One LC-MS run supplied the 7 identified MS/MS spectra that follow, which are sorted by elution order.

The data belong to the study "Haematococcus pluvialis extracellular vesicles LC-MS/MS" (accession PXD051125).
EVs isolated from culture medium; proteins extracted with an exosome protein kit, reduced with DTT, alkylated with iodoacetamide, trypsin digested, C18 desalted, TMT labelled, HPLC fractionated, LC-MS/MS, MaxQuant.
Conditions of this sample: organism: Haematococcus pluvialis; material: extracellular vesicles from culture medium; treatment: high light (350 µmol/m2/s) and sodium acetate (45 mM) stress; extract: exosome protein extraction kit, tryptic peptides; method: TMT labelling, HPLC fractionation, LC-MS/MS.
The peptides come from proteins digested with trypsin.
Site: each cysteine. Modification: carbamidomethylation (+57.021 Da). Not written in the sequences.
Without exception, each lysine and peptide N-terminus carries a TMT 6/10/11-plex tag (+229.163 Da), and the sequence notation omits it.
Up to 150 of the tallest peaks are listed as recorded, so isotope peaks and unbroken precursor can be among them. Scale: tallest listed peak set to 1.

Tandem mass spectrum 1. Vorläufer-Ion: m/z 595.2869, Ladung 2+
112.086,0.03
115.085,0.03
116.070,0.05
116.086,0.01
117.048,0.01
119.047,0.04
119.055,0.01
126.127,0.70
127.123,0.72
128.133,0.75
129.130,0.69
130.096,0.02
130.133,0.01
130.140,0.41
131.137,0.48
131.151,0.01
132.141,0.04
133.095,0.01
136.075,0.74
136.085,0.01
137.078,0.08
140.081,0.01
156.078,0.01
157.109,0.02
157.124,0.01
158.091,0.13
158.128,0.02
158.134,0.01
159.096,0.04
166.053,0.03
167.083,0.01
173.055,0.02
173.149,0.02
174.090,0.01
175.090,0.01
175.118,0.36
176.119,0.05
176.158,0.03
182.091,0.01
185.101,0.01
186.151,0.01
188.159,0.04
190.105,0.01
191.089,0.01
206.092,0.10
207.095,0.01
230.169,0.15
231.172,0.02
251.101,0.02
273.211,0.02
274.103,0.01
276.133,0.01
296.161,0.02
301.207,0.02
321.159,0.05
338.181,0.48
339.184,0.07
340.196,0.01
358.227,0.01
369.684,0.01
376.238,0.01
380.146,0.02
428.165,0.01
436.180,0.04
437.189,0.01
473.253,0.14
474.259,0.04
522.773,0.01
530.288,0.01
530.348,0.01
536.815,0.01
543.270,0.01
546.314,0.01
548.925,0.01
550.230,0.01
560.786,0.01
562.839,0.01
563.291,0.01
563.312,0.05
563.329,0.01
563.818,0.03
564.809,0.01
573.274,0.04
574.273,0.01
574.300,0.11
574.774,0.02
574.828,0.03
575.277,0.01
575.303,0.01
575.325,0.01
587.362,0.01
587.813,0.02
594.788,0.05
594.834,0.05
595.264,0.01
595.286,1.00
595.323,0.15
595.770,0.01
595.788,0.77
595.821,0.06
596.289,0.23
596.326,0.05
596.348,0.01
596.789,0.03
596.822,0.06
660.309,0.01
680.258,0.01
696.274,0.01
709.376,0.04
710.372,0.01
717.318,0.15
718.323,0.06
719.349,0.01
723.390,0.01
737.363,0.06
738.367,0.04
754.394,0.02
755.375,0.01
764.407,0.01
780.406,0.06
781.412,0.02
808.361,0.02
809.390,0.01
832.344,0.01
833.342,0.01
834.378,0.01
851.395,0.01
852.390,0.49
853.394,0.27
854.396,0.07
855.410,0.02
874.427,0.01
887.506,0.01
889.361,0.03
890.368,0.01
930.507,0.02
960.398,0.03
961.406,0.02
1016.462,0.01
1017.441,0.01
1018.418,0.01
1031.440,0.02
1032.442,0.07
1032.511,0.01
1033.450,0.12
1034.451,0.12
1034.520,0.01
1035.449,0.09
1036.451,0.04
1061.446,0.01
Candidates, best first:
1) AGDTYDYR | 99%
Fragment annotation: 175.118: y1; 338.181: y2; 717.318: y5; 832.344: y6; 889.361: y7; 301.207: b1; 358.227: b2; 473.253: b3; 574.300: b4; 737.363: b5; 852.390: b6; 157.109: y1-18; 158.091: y1-17; 436.180: y3-17; 719.349: b5-18; 834.378: b6-18; 273.211: a1; 595.286: prec^2; 173.055: internal-GD; 274.103: internal-GDT; 380.146: internal-DTY; 112.086: imm(R-17); 136.075: imm(Y); 230.169: whole tag; 126.127: reporter; 127.123: reporter; 128.133: reporter; 129.130: reporter; 130.133: reporter; 130.140: reporter; 131.137: reporter; 131.151: reporter; 132.141: reporter M+1; 137.078: imm(Y) M+1; 159.096: y1-17 M+1; 176.119: y1 M+1; 231.172: whole tag M+1; 339.184: y2 M+1; 474.259: b3 M+1; 595.788: prec^2 M+1; 596.289: prec^2 M+2; 596.789: prec^2 M+3; 718.323: y5 M+1; 738.367: b5 M+1; 833.342: y6 M+1; 853.394: b6 M+1; 854.396: b6 M+2; 890.368: y7 M+1

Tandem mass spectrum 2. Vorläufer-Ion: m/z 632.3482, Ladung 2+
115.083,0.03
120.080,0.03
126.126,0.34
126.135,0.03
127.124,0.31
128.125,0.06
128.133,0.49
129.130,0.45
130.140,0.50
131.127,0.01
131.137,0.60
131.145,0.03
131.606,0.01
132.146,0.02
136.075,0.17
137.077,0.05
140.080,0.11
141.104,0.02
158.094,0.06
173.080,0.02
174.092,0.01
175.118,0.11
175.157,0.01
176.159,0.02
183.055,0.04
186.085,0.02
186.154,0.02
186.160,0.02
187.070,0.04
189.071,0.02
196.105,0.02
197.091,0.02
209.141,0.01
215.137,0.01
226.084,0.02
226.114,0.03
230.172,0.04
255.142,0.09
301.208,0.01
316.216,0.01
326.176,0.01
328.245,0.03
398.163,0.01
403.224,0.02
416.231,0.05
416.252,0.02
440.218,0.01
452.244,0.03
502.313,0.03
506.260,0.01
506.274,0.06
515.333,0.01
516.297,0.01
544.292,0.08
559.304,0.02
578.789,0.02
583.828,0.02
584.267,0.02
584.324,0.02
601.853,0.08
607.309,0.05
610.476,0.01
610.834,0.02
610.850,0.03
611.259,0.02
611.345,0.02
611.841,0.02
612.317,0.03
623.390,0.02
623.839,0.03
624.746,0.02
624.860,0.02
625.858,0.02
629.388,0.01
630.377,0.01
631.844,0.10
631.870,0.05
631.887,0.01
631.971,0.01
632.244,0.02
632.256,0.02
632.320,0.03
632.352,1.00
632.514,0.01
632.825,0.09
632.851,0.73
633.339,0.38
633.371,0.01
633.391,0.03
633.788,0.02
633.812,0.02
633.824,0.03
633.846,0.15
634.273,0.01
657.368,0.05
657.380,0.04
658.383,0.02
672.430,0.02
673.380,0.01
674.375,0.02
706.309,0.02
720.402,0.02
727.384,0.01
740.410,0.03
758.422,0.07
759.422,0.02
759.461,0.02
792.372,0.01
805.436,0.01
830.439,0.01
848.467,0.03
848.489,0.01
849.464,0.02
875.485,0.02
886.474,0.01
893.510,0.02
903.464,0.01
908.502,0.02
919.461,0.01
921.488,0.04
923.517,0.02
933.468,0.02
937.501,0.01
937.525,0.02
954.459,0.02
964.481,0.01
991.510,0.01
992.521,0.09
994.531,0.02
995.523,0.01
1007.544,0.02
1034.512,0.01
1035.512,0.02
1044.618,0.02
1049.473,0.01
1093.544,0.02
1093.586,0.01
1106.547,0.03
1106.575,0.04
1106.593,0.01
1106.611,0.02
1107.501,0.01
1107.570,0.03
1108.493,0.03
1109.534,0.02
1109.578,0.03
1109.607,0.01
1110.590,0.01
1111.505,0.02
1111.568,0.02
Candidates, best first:
1) ADQITYAPR | 99%
Fragment annotation: 175.118: y1; 506.274: y4; 607.309: y5; 720.402: y6; 848.467: y7; 301.208: b1; 416.231: b2; 544.292: b3; 657.380: b4; 758.422: b5; 921.488: b6; 992.521: b7; 158.094: y1-17; 255.142: y2-17; 326.176: y3-17; 830.439: y7-18; 740.410: b5-18; 903.464: b6-18; 516.297: a3; 623.839: prec-17^2; 632.352: prec^2; 506.260: internal-QITY; 136.075: imm(Y); 230.172: whole tag; 126.126: reporter; 126.135: reporter; 127.124: reporter; 128.125: reporter; 128.133: reporter; 129.130: reporter; 130.140: reporter; 131.137: reporter; 131.145: reporter; 137.077: imm(Y) M+1; 632.851: prec^2 M+1; 658.383: b4 M+1; 759.422: b5 M+1; 849.464: y7 M+1

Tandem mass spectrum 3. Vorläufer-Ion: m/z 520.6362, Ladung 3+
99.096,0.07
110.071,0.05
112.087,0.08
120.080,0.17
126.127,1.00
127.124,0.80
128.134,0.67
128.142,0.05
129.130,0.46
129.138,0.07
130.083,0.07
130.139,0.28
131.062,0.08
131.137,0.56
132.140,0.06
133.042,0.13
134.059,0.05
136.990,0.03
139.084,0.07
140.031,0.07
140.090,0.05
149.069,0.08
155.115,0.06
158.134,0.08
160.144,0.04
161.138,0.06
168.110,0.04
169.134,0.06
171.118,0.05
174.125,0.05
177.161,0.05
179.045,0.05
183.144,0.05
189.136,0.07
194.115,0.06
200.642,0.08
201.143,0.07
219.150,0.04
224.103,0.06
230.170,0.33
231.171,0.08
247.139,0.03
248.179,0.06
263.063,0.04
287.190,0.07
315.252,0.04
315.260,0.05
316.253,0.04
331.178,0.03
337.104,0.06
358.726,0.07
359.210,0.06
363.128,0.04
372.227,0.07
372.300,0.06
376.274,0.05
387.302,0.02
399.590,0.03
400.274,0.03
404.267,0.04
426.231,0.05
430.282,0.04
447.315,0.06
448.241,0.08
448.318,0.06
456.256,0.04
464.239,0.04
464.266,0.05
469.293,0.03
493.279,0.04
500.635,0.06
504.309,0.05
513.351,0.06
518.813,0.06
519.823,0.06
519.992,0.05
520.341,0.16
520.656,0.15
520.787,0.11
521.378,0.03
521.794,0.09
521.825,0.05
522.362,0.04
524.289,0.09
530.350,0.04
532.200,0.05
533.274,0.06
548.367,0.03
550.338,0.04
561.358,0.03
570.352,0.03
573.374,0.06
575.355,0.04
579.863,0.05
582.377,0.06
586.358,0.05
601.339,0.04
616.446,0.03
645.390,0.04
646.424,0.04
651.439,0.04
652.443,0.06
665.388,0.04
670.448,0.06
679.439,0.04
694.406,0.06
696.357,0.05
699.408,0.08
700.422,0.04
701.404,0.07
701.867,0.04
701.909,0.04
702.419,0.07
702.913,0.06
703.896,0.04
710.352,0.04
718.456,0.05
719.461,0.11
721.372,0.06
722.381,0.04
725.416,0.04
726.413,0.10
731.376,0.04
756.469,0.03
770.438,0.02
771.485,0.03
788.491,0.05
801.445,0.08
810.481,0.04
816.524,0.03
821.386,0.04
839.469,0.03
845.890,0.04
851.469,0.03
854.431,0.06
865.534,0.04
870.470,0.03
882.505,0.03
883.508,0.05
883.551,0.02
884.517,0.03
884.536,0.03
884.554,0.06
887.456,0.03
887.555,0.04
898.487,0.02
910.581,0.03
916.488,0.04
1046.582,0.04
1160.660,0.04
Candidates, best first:
1) GIICAGNPTAK | 90%
Fragment annotation: 376.274: y1; 447.315: y2; 287.190: b1; 400.274: b2; 801.445: b6; 430.282: y2-17; 530.350: y3-18; 726.413: b5-18; 133.042: imm(C(cam)); 230.170: whole tag; 126.127: reporter; 127.124: reporter; 128.134: reporter; 128.142: reporter; 129.130: reporter; 129.138: reporter; 130.139: reporter; 131.137: reporter; 132.140: reporter M+1; 231.171: whole tag M+1

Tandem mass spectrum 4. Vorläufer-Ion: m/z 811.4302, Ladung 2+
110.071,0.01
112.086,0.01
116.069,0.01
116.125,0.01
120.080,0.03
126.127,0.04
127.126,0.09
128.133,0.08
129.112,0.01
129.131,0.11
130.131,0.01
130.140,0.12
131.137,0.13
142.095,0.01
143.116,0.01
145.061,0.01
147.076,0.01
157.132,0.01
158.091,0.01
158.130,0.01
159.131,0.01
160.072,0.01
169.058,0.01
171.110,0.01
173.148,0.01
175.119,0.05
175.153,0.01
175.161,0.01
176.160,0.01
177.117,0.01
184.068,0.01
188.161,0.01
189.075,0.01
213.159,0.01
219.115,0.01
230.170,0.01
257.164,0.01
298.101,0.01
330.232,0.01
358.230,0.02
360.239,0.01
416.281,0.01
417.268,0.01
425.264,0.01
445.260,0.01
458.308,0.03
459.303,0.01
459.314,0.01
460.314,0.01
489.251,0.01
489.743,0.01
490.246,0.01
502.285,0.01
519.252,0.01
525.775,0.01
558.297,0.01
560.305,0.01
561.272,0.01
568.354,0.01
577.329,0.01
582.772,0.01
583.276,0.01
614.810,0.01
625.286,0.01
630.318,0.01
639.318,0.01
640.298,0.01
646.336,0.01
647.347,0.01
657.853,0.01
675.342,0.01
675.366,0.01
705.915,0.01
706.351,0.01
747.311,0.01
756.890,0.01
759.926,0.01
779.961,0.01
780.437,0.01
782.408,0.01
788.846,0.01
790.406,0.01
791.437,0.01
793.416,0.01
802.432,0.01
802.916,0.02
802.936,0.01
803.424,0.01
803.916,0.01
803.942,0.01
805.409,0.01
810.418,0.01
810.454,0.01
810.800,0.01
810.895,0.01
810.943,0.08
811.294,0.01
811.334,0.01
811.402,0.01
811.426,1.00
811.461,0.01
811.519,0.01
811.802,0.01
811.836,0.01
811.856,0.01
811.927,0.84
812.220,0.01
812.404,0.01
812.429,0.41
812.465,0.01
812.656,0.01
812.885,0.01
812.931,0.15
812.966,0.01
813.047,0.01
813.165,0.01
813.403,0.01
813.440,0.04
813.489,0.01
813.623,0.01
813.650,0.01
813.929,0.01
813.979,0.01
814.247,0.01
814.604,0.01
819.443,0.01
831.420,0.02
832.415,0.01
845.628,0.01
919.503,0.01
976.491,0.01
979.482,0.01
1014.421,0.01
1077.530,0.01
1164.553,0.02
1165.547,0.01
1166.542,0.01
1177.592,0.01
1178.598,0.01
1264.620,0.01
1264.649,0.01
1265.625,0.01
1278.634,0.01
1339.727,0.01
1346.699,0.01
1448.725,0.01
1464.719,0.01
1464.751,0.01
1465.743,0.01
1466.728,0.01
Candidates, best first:
1) QSGGSGQFADLAVR | 99%
Fragment annotation: 175.119: y1; 458.308: y4; 791.437: y7; 919.503: y8; 1177.592: y12; 1264.620: y13; 358.230: b1; 445.260: b2; 502.285: b3; 646.336: b5; 831.420: b7; 1164.553: b10; 158.091: y1-17; 257.164: y2-17; 813.403: b7-18; 330.232: a1; 417.268: a2; 803.424: a7; 802.432: prec-18^2; 802.916: prec-17^2; 811.426: prec^2; 145.061: internal-SG; 219.115: internal-FA; 112.086: imm(R-17); 120.080: imm(F); 230.170: whole tag; 126.127: reporter; 127.126: reporter; 128.133: reporter; 129.131: reporter; 130.131: reporter; 130.140: reporter; 131.137: reporter; 459.314: y4 M+1; 802.936: prec-18^2 M+1; 1165.547: b10 M+1; 1166.542: b10 M+2; 1178.598: y12 M+1; 1265.625: y13 M+1

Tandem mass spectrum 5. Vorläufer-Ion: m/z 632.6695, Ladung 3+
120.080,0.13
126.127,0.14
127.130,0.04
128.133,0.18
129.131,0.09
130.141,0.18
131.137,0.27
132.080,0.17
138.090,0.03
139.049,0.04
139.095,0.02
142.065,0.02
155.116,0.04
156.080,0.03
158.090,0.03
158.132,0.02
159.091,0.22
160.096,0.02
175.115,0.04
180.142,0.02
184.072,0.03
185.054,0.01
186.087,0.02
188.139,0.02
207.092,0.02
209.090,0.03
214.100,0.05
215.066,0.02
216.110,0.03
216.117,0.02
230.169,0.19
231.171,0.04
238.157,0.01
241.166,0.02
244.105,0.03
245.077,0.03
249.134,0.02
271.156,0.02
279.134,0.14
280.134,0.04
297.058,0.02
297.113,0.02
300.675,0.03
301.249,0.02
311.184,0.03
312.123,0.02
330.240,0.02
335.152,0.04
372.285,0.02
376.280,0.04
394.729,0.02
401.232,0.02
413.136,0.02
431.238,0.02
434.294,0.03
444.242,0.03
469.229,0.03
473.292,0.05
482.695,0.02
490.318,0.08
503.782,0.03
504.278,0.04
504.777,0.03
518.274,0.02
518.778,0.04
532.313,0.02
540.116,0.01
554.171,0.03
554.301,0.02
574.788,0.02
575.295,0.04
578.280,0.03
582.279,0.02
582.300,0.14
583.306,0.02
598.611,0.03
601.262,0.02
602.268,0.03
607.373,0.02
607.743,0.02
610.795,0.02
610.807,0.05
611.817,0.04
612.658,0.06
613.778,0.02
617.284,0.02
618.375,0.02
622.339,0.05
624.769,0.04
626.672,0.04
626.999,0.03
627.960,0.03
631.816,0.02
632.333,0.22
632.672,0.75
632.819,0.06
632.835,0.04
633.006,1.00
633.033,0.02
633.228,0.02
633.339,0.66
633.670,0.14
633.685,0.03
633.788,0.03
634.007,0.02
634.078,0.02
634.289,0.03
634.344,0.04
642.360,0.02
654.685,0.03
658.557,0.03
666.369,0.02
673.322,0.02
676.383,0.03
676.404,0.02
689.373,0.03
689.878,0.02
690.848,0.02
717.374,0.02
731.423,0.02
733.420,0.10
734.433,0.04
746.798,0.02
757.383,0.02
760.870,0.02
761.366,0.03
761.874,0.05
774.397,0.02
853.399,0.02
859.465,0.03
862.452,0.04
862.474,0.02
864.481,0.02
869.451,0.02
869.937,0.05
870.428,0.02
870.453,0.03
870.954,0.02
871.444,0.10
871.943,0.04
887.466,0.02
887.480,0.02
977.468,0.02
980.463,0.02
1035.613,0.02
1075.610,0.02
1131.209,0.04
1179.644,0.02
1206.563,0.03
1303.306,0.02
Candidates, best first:
1) SREDGLFEGWNK | 99%
Fragment annotation: 376.280: y1; 490.318: y2; 676.404: y3; 733.420: y4; 862.452: y5; 1179.644: y8; 717.374: b4; 774.397: b5; 887.480: b6; 444.242: b6^2; 582.300: b8^2; 610.807: b9^2; 760.870: b11^2; 473.292: y2-17; 870.453: b6-17; 689.373: a4; 626.672: prec-18^3; 632.672: prec^3; 120.080: imm(F); 159.091: imm(W); 230.169: whole tag; 126.127: reporter; 127.130: reporter; 128.133: reporter; 129.131: reporter; 130.141: reporter; 131.137: reporter; 160.096: imm(W) M+1; 231.171: whole tag M+1; 633.006: prec^3 M+1; 633.339: prec^3 M+2; 633.670: prec^3 M+3; 761.366: b11^2 M+1; 761.874: b11^2 M+2

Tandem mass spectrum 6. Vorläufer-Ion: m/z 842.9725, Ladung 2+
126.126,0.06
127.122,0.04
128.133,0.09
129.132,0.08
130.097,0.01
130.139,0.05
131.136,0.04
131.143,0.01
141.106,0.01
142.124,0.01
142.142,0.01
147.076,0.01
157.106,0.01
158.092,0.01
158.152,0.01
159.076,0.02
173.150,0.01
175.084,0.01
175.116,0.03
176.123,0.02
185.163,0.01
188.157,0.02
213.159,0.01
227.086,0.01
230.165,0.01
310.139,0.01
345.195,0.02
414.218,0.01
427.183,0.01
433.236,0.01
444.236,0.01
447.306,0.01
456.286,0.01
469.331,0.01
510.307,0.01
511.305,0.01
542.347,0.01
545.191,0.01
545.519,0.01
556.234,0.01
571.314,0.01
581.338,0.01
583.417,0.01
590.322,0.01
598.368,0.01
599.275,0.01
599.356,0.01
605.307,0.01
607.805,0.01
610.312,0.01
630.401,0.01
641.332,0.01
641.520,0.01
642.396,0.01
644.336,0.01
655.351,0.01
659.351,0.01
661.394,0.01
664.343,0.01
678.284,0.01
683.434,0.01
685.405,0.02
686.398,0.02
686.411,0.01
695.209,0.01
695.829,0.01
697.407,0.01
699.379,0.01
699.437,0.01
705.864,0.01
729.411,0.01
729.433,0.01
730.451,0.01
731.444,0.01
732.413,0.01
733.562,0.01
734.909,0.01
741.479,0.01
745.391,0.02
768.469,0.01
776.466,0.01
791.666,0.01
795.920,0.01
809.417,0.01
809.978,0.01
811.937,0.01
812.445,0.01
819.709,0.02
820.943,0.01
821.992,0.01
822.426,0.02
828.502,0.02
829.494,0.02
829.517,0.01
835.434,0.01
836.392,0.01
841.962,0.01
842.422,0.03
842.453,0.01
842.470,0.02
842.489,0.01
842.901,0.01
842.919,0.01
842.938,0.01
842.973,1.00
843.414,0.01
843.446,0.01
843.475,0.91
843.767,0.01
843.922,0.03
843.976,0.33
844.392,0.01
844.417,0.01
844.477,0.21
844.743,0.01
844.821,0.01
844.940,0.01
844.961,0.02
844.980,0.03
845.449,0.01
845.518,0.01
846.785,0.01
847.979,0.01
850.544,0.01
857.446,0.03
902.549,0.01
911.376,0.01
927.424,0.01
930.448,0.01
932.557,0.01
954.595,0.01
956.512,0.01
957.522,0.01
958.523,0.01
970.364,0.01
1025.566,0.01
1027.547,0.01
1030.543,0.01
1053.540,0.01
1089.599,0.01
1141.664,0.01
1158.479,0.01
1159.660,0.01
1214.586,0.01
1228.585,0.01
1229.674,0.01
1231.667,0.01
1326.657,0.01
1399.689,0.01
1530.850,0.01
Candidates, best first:
1) DSLLAVGDSAAPALR | 99%
Fragment annotation: 175.116: y1; 456.286: y4; 598.368: y6; 685.405: y7; 857.446: y9; 956.512: y10; 1027.547: y11; 345.195: b1; 729.433: b5; 828.502: b6; 157.106: y1-18; 158.092: y1-17; 510.307: y5-17; 581.338: y6-17; 414.218: b2-18; 842.973: prec^2; 126.126: reporter; 127.122: reporter; 128.133: reporter; 129.132: reporter; 130.139: reporter; 131.136: reporter; 131.143: reporter; 686.411: y7 M+1; 843.475: prec^2 M+1; 843.976: prec^2 M+2; 844.477: prec^2 M+3

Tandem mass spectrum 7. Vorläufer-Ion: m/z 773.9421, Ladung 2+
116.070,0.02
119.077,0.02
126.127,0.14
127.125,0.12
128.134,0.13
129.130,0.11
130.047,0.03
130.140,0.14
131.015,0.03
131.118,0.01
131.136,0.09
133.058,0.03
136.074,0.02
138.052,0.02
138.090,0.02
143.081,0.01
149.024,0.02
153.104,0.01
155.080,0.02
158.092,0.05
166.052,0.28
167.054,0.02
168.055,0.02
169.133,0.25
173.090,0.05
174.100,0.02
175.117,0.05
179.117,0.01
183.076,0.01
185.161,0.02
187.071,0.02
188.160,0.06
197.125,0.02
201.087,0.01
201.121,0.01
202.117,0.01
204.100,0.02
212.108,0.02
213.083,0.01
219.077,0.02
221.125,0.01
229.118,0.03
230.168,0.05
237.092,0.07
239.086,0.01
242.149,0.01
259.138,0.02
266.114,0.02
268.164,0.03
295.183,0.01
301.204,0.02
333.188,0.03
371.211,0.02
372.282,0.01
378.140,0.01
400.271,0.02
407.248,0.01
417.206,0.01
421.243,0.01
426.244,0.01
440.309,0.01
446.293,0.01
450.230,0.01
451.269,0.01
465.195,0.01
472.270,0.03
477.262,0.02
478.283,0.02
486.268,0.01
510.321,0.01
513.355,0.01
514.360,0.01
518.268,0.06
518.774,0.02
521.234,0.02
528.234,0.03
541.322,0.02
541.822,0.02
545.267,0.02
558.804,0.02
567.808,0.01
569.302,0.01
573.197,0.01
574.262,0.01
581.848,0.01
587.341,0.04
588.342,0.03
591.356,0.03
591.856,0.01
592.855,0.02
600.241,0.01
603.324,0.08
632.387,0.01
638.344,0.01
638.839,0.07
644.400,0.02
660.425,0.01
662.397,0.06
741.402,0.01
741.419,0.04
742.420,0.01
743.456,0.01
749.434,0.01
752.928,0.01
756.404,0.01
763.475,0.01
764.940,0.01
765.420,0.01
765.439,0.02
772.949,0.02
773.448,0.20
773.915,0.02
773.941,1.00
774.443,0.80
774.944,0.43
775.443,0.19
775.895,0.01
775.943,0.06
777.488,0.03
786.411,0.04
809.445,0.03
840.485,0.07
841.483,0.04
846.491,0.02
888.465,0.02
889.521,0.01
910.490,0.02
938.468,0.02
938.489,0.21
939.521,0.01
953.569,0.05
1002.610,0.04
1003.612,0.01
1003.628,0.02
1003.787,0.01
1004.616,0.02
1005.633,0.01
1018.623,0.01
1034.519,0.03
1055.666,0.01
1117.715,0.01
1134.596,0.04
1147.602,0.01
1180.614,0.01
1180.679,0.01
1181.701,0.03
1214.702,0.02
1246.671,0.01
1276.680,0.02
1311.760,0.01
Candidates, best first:
1) AVLFTQLPDGTR | 99%
Fragment annotation: 175.117: y1; 333.188: y3; 545.267: y5; 786.411: y7; 1034.519: y9; 1147.602: y10; 1246.671: y11; 301.204: b1; 400.271: b2; 513.355: b3; 660.425: b4; 889.521: b6; 1002.610: b7; 1214.702: b9; 158.092: y1-17; 259.138: y2-17; 528.234: y5-17; 743.456: b5-18; 372.282: a2; 764.940: prec-18^2; 765.439: prec-17^2; 773.941: prec^2; 230.168: whole tag; 126.127: reporter; 127.125: reporter; 128.134: reporter; 129.130: reporter; 130.140: reporter; 131.136: reporter; 774.443: prec^2 M+1; 774.944: prec^2 M+2; 775.443: prec^2 M+3; 1003.612: b7 M+1